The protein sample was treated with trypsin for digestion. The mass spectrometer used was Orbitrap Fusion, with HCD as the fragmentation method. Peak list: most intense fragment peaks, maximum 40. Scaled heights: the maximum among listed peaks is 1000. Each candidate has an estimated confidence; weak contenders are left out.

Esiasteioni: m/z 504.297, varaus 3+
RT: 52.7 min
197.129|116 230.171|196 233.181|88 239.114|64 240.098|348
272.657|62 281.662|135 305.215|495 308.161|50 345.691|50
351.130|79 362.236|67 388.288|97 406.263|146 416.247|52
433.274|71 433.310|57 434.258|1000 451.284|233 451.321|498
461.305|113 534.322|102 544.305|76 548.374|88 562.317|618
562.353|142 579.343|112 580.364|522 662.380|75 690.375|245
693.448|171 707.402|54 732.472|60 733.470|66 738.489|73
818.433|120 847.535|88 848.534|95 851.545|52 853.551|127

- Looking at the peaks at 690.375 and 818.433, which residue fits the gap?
  The residue matching the gap of 128.058 is glutamine (Q), residue mass 128.059.

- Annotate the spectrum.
    451.321 y1 +K[+304.2071]
  580.364 y2 +E
  693.448 y3 +I
  434.258 b1 +[+304.2071]-E
  562.317 b2 +Q
  690.375 b3 +Q
  818.433 b4 +Q
  433.310 y1-18
  562.353 y2-18
  544.305 b2-18
  406.263 a1
  534.322 a2
  662.380 a3
  305.215 intact tag

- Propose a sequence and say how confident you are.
  [+304.2071]-EQQQIEK[+304.2071]
Confidence: 99%

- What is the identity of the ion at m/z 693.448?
  Peak m/z 693.448 -> y3: the last 3 residues (IEK), charge 1+.

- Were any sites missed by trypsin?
  None.